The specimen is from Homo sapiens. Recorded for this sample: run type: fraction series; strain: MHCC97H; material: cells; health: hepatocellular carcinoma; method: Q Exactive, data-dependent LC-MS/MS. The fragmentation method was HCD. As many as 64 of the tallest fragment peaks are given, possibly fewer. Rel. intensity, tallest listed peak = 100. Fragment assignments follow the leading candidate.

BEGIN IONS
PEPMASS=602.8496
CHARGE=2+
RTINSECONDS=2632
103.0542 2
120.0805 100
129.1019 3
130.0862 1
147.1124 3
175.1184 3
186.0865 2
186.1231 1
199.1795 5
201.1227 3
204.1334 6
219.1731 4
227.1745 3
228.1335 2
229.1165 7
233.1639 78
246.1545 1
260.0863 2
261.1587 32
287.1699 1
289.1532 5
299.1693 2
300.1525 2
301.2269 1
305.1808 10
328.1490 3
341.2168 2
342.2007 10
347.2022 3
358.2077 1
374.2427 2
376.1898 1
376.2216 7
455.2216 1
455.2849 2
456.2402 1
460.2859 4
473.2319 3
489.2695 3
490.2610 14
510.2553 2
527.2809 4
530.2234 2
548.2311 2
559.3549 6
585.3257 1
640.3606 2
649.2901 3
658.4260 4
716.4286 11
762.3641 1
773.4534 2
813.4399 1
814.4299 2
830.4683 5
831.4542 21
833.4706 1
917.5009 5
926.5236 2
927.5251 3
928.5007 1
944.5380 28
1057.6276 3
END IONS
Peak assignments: 147.1124 [y1]; 204.1334 [y2]; 305.1808 [y3]; 376.2216 [y4]; 490.2610 [y5]; 716.4286 [y7]; 831.4542 [y8]; 944.5380 [y9]; 1057.6276 [y10]; 261.1587 [b2]; 374.2427 [b3]; 489.2695 [b4]; 129.1019 [y1-H2O]; 130.0862 [y1-NH3]; 186.1231 [y2-H2O]; 287.1699 [y3-H2O]; 358.2077 [y4-H2O]; 473.2319 [y5-NH3]; 813.4399 [y8-H2O]; 814.4299 [y8-NH3]; 926.5236 [y9-H2O]; 233.1639 [a2]; 186.0865 [internal-NA]; 199.1795 [internal-LL-CO]; 201.1227 [internal-LD-CO]; 227.1745 [internal-LL]; 228.1335 [internal-LN]; 229.1165 [internal-LD]; 299.1693 [internal-LNA]; 341.2168 [internal-LLN]; 342.2007 [internal-LLD]; 455.2849 [internal-LLDL]; 456.2402 [internal-DLLN]; 120.0805 [imm(F)]
Top candidate: FLLDLLNATGK
Certainty: confident
Chemical formula: C56H93N13O16
Monoisotopic mass: 1203.6863 Da
Explained intensity: 83%
Protein's organism: Homo sapiens
Order not shown by the fragments: none